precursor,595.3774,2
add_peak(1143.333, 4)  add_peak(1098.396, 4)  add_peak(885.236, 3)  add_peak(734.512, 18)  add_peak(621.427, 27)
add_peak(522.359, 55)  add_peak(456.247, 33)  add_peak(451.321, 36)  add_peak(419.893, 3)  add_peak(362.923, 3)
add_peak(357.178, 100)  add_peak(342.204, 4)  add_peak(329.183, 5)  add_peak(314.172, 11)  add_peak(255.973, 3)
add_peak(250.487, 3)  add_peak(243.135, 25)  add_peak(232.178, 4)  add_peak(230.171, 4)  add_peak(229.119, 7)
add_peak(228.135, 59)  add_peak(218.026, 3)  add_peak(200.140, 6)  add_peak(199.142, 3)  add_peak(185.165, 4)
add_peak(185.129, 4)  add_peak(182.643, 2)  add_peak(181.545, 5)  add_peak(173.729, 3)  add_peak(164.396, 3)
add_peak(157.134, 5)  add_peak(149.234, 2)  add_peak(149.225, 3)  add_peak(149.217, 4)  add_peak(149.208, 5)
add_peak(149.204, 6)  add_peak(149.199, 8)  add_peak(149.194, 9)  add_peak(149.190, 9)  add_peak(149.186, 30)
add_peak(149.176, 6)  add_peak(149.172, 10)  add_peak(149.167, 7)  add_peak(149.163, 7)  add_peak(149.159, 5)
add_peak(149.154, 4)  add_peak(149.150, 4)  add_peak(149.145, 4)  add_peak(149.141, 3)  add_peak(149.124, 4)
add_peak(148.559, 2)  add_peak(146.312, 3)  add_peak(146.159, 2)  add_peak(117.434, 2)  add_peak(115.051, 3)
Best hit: LNEVIGLK[+304.2071] 95%
Mods: a TMTpro tag on K8; Monoisotopic mass: 1188.7403 Da; Mass error: -0.0 ppm; Explained intensity: 50%; Bond coverage: 5 of 7; Source protein: BAI1-associated protein 3 (Baiap3, Q80TT2)
Fragment matches:
add_peak(1143.333, 4)(n/a)  add_peak(1098.396, 4)(n/a)  add_peak(885.236, 3)(n/a)  add_peak(734.512, 18)(y4)  add_peak(621.427, 27)(y3)
add_peak(522.359, 55)(n/a)  add_peak(456.247, 33)(b4)  add_peak(451.321, 36)(y1)  add_peak(419.893, 3)(n/a)  add_peak(362.923, 3)(n/a)
add_peak(357.178, 100)(b3)  add_peak(342.204, 4)(internal-EVI)  add_peak(329.183, 5)(a3)  add_peak(314.172, 11)(n/a)  add_peak(255.973, 3)(n/a)
add_peak(250.487, 3)(n/a)  add_peak(243.135, 25)(n/a)  add_peak(232.178, 4)(n/a)  add_peak(230.171, 4)(n/a)  add_peak(229.119, 7)(internal-EV)
add_peak(228.135, 59)(b2)  add_peak(218.026, 3)(n/a)  add_peak(200.140, 6)(a2)  add_peak(199.142, 3)(n/a)  add_peak(185.165, 4)(n/a)
add_peak(185.129, 4)(n/a)  add_peak(182.643, 2)(n/a)  add_peak(181.545, 5)(n/a)  add_peak(173.729, 3)(n/a)  add_peak(164.396, 3)(n/a)
add_peak(157.134, 5)(n/a)  add_peak(149.234, 2)(n/a)  add_peak(149.225, 3)(n/a)  add_peak(149.217, 4)(n/a)  add_peak(149.208, 5)(n/a)
add_peak(149.204, 6)(n/a)  add_peak(149.199, 8)(n/a)  add_peak(149.194, 9)(n/a)  add_peak(149.190, 9)(n/a)  add_peak(149.186, 30)(n/a)
add_peak(149.176, 6)(n/a)  add_peak(149.172, 10)(n/a)  add_peak(149.167, 7)(n/a)  add_peak(149.163, 7)(n/a)  add_peak(149.159, 5)(n/a)
add_peak(149.154, 4)(n/a)  add_peak(149.150, 4)(n/a)  add_peak(149.145, 4)(n/a)  add_peak(149.141, 3)(n/a)  add_peak(149.124, 4)(n/a)
add_peak(148.559, 2)(n/a)  add_peak(146.312, 3)(n/a)  add_peak(146.159, 2)(n/a)  add_peak(117.434, 2)(n/a)  add_peak(115.051, 3)(n/a)

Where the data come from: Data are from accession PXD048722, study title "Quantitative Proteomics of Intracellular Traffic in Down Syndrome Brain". Source species: Mus musculus. Experimental condition: strain: Ts65Dn x B6C3F1 offspring; material: cerebral cortex synaptic fraction; extract: Triton-insoluble synaptic fraction. The proteins had been digested by trypsin. Recorded on Orbitrap Fusion.